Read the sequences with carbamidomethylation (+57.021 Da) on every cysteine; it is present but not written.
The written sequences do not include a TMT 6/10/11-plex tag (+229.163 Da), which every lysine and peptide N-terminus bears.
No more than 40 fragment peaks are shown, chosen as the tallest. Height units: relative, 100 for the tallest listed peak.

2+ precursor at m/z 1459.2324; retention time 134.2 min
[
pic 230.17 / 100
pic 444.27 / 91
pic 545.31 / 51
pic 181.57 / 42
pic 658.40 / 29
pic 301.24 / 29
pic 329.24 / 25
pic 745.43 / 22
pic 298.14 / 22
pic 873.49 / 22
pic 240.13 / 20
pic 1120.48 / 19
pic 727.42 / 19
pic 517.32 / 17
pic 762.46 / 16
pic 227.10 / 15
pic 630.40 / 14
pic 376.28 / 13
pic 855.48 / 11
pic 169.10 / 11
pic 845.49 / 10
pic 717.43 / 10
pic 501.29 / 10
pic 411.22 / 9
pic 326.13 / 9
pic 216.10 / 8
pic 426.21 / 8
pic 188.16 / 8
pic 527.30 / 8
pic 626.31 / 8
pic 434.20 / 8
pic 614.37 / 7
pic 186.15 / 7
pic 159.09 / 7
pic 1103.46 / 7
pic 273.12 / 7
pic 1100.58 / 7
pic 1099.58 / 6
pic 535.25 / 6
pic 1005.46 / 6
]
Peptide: VDTLSQPEALSQISVPAAWCTSGRD
Est. probability: 90%
Other possibilities: n/a
Modified residues: only the fixed ones; Mass error: +0.4 ppm; Cleavages seen: 10 of 24; Protein: N-terminal EF-hand calcium-binding protein 2 (Necab2, Q91ZP9); Measured neutral mass: 2916.450 Da; Order not fixed by the main ion series: P7-E8, A9-V15, P16-C20, S22-D25
Identified fragments: {"159.09": "immonium W", "169.10": "internal PA", "216.10": "internal SQ", "227.10": "internal PE", "230.17": "cleaved tag", "240.13": "internal PAA", "273.12": "y2-NH3", "298.14": "internal PEA", "301.24": "a1", "329.24": "b1", "411.22": "internal PEAL", "426.21": "internal PAAW", "434.20": "y4", "444.27": "b2", "517.32": "a3", "527.30": "b3-H2O", "535.25": "y5", "545.31": "b3", "626.31": "internal PEALSQ", "630.40": "a4", "658.40": "b4", "717.43": "a5", "727.42": "b5-H2O", "745.43": "b5", "845.49": "a6", "855.48": "b6-H2O", "873.49": "b6", "1099.58": "b8", "1100.58": "b8 M+1", "1103.46": "y10-NH3", "1120.48": "y10"}

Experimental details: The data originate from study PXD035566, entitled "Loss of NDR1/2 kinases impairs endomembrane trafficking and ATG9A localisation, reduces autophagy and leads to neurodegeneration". Organism of origin: Mus musculus. Experimental condition: strain: C57BL/6J background; material: hippocampus; time: postnatal day 20; extract: total proteome (phospho-enrichment flow-through), high-pH reversed-phase fraction; tmt mix: 5 control and 5 Ndr1/2 double knockout hippocampi; fraction: high-pH fraction 4. The protease here was trypsin. Mass spectrometer Orbitrap Eclipse, fragmentation HCD.